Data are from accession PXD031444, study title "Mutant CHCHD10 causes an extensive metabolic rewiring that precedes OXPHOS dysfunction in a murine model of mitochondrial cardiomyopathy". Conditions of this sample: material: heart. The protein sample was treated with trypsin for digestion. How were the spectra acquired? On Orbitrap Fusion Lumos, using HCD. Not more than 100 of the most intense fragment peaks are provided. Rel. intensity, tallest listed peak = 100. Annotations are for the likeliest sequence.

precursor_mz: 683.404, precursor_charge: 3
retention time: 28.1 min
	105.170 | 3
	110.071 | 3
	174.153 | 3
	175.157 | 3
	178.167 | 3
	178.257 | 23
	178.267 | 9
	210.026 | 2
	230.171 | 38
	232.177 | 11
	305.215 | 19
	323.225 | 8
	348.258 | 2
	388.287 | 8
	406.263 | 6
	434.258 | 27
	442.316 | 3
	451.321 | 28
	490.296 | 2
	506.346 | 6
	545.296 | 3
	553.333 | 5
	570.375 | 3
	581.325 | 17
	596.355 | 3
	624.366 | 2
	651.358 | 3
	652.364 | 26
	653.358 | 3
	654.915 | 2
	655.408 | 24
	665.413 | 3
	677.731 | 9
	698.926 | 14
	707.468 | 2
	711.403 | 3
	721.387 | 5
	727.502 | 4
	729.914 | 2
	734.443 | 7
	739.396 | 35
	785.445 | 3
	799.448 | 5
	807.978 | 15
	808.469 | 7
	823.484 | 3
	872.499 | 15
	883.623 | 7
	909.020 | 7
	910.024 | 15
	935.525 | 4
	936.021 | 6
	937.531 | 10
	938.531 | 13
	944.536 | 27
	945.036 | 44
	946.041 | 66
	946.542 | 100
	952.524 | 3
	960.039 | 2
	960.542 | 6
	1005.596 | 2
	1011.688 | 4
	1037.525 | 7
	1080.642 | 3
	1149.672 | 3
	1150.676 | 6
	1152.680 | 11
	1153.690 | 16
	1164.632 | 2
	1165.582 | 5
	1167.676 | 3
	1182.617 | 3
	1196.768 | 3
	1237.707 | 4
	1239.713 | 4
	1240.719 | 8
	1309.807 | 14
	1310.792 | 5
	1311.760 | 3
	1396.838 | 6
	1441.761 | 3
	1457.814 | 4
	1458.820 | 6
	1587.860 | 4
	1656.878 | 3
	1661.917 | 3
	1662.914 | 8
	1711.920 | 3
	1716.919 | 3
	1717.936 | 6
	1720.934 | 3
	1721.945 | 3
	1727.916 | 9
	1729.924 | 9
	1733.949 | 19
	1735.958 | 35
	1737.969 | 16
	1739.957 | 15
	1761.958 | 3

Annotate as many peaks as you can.
305.215 (cleaved tag) | 406.263 (a1+) | 434.258 (b1+) | 442.316 (y2++) | 451.321 (y1+) | 506.346 (y3++) | 553.333 (a2+) | 570.375 (y4++) | 581.325 (b2+) | 624.366 (a3+) | 652.364 (b3+) | 655.408 (y6++) | 677.731 (p-NH3+++) | 698.926 (y7++) | 711.403 (a4+) | 721.387 (b4-H2O+) | 734.443 (y8++) | 739.396 (b4+) | 799.448 (b9++) | 807.978 (y9++) | 883.623 (y2+) | 1011.688 (y3+) | 1037.525 (b7+) | 1165.582 (b8+) | 1196.768 (y5+) | 1309.807 (y6+) | 1396.838 (y7+)

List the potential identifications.
1. (+304.21)-EFASP(+15.99)GQQK(+304.21)K(+304.21) [0.90]

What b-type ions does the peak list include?
b1, b2, b3, b4, b7, b8 and b9.

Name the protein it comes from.
Voltage-gated monoatomic cation channel TMEM109 (Tmem109, Q3UBX0), residues 38 to 47.

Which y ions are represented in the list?
y1, y2, y3, y4, y5, y6, y7, y8 and y9.

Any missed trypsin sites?
No cut occurred after K9, so the count is 1.